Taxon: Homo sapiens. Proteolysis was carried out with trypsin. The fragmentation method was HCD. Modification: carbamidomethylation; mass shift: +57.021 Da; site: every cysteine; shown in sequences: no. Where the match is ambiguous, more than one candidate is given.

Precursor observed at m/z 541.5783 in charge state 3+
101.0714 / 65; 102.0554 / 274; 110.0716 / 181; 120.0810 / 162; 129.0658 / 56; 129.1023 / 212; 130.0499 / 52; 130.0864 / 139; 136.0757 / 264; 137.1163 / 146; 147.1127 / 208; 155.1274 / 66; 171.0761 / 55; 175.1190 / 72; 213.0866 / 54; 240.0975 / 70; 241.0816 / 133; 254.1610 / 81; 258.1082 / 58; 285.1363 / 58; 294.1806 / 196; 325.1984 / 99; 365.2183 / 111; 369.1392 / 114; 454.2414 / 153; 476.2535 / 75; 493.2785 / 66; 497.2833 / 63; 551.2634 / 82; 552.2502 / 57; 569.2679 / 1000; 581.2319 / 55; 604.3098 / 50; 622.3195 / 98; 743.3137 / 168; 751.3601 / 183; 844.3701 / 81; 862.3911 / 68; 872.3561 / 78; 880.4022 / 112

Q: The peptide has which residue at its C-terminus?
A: That is lysine (K).

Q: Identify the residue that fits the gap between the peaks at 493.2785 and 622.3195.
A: Peak-to-peak difference 129.0410; matches glutamate (E), residue mass 129.0426.

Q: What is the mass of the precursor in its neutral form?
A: 1621.713 Da, i.e. (m/z − 1.00728) × 3.

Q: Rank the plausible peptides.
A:
#1 [+43.0058]-RPAEDMEEEQAFK [0.99]

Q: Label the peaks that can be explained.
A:
147.11,y1
294.18,y2
365.22,y3
493.28,y4
622.32,y5
751.36,y6
880.40,y7
743.31,b6
872.36,b7
129.10,y1-H2O
130.09,y1-NH3
476.25,y4-NH3
604.31,y5-H2O
862.39,y7-H2O
101.07,imm. Q
102.06,imm. E
120.08,imm. F